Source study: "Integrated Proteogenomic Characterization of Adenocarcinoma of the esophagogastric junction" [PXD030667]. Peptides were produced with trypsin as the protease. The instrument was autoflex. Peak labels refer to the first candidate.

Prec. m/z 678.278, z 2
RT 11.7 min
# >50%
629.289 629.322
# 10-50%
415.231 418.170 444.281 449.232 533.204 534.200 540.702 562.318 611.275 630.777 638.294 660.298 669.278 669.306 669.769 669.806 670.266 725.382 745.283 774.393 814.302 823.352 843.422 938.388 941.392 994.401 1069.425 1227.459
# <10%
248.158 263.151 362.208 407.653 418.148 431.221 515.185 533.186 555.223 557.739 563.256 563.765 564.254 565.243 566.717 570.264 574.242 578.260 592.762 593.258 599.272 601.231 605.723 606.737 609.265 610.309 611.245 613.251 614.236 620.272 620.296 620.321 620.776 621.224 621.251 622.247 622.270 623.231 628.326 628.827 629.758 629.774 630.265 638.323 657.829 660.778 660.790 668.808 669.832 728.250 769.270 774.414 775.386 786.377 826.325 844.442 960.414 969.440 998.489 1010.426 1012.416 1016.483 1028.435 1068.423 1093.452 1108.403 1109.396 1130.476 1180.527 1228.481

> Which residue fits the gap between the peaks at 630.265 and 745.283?
The match is aspartate (D): gap 115.018, residue mass 115.027.

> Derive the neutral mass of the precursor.
Taking the proton mass 1.00728 off the m/z and then multiplying by 2 gives 1354.541 Da.

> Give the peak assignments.
248.158 is y(2) +TK, 444.281 is y(4) +PV, 611.275 is y(5) +S[Phospho], 823.352 is y(7) +PD, 938.388 is y(8) +D, 1227.459 is y(10) +C[Carbamidomethyl]E, 614.236 is y(10)++, 418.170 is b(3) +KC[Carbamidomethyl]E, 533.204 is b(4) +D, 630.265 is b(5) +P, 745.283 is b(6) +D, 1108.403 is b(9) +S[Phospho]PV, 593.258 is y(5)-H2O, 628.326 is y(6)-H3PO4, 725.382 is y(7)-H3PO4, 969.440 is y(9)-H3PO4, 565.243 is y(10)-H3PO4++, 605.723 is y(10)-NH3++, 515.185 is b(4)-H2O, 728.250 is b(6)-NH3, 814.302 is b(7)-H3PO4, 407.653 is b(7)-H3PO4++, 1010.426 is b(9)-H3PO4, 629.289 is p-H3PO4++, 669.278 is p-H2O++, 669.769 is p-NH3++, 670.266 is p-NH3++ M+1

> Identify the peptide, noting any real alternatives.
KC[Carbamidomethyl]EDPDS[Phospho]PVTK 99%

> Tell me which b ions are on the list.
b3, b4, b5, b6 and b9.

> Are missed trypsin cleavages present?
1 missed, following K1.

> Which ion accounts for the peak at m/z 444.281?
Ion: y(4). m/z: 444.281. Corresponds to the last 4 residues (PVTK), charge 1+.